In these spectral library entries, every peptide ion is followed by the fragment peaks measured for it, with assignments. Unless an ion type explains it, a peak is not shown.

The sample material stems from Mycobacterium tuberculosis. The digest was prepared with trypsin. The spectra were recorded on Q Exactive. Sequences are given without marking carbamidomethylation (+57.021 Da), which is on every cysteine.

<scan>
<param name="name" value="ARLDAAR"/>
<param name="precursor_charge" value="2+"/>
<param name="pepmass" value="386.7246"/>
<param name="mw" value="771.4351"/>
<mz_array>158.092 175.119 211.120 317.192 432.224 456.257 527.290 545.300 598.340</mz_array>
<intensity_array>36 100 71 66 34 76 41 42 30</intensity_array>
<annotation>"y1-NH3" "y1" "b2-NH3" "y3" "y4" "b4" "b5" "y5" "b6"</annotation>
</scan>
Certainty: 99%

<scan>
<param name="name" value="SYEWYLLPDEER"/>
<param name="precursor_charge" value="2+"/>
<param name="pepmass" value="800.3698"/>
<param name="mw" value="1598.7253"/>
<mz_array>159.091 175.118 223.108 251.103 304.161 316.127 380.145 433.199 566.225 645.274 758.367 871.458 1034.495 1220.595 1349.626</mz_array>
<intensity_array>33 33 100 47 25 8 30 33 11 84 47 64 52 19 13</intensity_array>
<annotation>"immonium W" "y1" "a2" "b2" "y2" "int(EW)" "b3" "y3" "b4" "y5" "y6" "y7" "y8" "y9" "y10"</annotation>
</scan>
Certainty: 99%